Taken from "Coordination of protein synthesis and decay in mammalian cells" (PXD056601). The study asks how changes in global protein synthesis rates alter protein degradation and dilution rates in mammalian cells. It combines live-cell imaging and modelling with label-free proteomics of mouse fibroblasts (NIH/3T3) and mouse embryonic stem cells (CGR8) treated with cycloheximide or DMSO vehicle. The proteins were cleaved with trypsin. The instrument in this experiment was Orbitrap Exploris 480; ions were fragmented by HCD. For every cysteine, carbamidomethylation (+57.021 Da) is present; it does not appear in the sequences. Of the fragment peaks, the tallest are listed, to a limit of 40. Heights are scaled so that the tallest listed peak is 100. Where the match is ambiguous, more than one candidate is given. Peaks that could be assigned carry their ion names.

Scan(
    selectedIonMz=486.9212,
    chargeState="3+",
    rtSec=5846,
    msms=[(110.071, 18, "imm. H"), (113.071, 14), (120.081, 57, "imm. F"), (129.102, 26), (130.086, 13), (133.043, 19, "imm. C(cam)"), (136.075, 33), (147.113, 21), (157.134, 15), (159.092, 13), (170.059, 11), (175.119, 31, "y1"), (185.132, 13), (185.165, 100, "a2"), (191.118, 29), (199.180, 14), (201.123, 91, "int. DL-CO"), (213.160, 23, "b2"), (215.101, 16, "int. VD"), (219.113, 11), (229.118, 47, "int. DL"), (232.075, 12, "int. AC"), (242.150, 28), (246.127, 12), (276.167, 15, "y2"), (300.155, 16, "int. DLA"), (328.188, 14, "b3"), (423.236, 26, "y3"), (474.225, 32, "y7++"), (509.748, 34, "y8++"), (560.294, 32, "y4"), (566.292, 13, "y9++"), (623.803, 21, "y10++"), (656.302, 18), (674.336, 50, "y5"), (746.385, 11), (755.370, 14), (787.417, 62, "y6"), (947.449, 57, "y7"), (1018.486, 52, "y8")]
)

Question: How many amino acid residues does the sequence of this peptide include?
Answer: It has 12 residues.

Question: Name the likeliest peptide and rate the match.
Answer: {"IVDLACLNHFTR": "very high"}